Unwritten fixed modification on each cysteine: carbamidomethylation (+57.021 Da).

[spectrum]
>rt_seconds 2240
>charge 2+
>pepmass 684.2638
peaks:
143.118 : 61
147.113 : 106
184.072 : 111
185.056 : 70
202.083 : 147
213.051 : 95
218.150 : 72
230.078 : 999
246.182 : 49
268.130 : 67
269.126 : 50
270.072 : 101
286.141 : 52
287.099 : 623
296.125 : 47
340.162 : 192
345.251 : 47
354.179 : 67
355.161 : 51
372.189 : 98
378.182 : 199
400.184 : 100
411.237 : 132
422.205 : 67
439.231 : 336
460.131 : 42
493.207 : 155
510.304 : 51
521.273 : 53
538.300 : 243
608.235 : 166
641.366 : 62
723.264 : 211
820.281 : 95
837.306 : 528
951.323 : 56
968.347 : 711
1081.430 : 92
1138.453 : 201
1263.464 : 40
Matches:
  NDGLMNDDDCAK (0.99)
Modified residues: only the fixed ones; Chemical formula: C51H82N16O24S2; Calculated mass: 1366.5129 Da; Intensity explained: 73%; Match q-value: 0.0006; Protein match: Multi-binding protein (BmMBP, Q0KKW8); Residues: 139-150; Taxon: Bombyx mori
Annotated peaks: 147.11 = y1 | 202.08 = a2 | 213.05 = b2-NH3 | 218.15 = y2 | 230.08 = b2 | 270.07 = b3-NH3 | 286.14 = int(DGL) | 287.10 = b3 | 372.19 = a4 | 378.18 = y3 | 400.18 = b4 | 460.13 = int(NDDD) | 493.21 = y4 | 608.24 = y5 | 723.26 = y6 | 820.28 = y7-NH3 | 837.31 = y7 | 951.32 = y8-NH3 | 968.35 = y8 | 1081.43 = y9 | 1138.45 = y10

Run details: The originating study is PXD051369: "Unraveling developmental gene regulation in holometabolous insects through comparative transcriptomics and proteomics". The specimen is from Bombyx mori. Sample details: material: whole animal; time: pupa, day 3 post-pupation; stage: pupa. Digestion: trypsin. Recorded with HCD fragmentation (instrument: Orbitrap Exploris 480).